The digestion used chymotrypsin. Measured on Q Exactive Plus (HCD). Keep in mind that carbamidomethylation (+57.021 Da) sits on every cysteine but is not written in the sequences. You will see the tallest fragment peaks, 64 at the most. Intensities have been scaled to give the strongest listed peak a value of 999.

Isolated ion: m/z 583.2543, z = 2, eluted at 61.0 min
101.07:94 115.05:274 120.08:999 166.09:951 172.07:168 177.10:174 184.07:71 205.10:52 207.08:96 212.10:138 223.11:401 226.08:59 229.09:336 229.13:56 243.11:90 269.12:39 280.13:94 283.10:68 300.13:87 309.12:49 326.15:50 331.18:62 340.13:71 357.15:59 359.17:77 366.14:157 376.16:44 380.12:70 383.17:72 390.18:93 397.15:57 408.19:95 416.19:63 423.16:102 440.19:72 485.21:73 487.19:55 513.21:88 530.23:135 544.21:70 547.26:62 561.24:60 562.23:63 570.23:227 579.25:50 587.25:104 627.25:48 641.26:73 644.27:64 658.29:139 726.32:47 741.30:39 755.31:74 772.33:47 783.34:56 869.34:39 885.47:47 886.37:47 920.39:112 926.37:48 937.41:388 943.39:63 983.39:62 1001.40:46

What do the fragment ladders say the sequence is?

At charge 2+, a precursor m/z of 583.2543 gives a neutral mass of 1164.494 Da.

Take water plus a proton (19.018) as the start and read the y series from the C-terminus:
y1 166.09: +147.07 = F
y2 223.11: +57.02 = G
y3 280.13: +57.02 = G
y4 408.19: +128.06 = Q
y6 579.25: +171.06 = a gap that fits G + N (order open)
y7 726.32: +147.07 = F
y8 783.34: +57.02 = G
y10 937.41: +154.07 = a gap that fits G + P (order open)
Beyond the last y ion, up to the whole peptide (MH+): 228.09 = a gap that fits D + L/I, or E + V, or M + P, or N + N (order open)

Stepping through the b ions from the N-terminus, beginning from a proton (1.007):
b? 115.05: +114.04 = maybe N, or G + G
b? 229.09: +114.04 = N
b? 326.15: +97.06 = P
b? 383.17: +57.02 = G
b? 440.19: +57.02 = G
b? 587.25: +147.06 = F
b? 644.27: +57.02 = G
b? 886.37: +242.10 = a gap that fits N + Q (order open)
b? 943.39: +57.02 = G
Whole peptide (MH+, less water) minus the last b ion: 204.10 = a gap that fits F + G (order open)

b 644.27 plus y 408.19 differs from the neutral mass plus two protons by 114.05 = N

Sequence with mass gaps: <114.04>NPGGFGNQGGF.

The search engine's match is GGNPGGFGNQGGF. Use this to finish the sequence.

Gap 114.04 -> GG (114.043)
Peptide mass: 1164.495 Da (calculated).

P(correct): 99%
Annotation: F immonium 120.08 | y1 166.09 | y2 223.11 | y10 937.41 | b3 229.09 | b2 115.05 | b7-NH3 570.23 | internal-GN 172.07 | b5-NH3 366.14 | internal-NP 212.10 | internal-PGGFGN 530.23 | y10-NH3 920.39 | b7 587.25 | b6-NH3 423.16 | y4 408.19 | y3 280.13 | Q immonium 101.07 | y4-H2O 390.18 | internal-NQ 243.11 | internal-GNQ 300.13 | internal-PGGF 359.17 | b5 383.17 | b6 440.19 | b8 644.27 | y6-NH3 562.23 | b11 943.39 | internal-PGGFG 416.19 | b12-NH3 983.39 | internal-GNQG 357.15 | y8 783.34 | y2-H2O 205.10 | y6 579.25 | b4 326.15 | b4-NH3 309.12 | b11-NH3 926.37 | b8-NH3 627.25 | b10 886.37 | y7 726.32 | internal-GFGN 376.16 | b10-NH3 869.34 | b9-NH3 741.30 | internal-GNP 269.12